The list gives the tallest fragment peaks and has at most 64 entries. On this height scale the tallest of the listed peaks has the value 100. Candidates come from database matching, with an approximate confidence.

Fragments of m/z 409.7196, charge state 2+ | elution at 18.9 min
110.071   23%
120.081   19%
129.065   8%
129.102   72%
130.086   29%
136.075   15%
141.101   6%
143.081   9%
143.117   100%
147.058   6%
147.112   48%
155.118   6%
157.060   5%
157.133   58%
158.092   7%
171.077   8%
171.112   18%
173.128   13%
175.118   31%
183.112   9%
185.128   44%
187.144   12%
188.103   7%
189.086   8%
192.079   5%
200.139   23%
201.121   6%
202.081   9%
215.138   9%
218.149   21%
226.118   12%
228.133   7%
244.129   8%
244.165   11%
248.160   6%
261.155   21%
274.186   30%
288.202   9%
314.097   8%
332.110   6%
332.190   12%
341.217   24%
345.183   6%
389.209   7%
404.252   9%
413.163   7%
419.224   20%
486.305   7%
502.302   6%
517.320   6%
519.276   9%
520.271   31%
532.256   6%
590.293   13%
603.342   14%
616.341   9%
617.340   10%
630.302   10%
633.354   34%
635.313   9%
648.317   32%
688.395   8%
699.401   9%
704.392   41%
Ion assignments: y1 +R 175.118; y2 +V 274.186; y3 +D 389.209; y4 +I 502.302; y5 +T 603.342; y6 +T 704.392; y1-NH3 158.092; a2 188.103
Potential peptides:
* NTTIDVR	0.90
Matched intensity: 13% | Measured neutral mass: 817.425 Da | Residues the ladder does not order: none

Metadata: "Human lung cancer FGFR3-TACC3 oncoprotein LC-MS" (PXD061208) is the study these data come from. Source species: Homo sapiens. Conditions of this sample: strain: A549; material: cell lysate immunoprecipitate; genotype: FGFR3 overexpression; extract: anti-FLAG immunoprecipitation. Digestion of the proteins employed trypsin. Which instrument and fragmentation? Orbitrap Exploris 480 and HCD.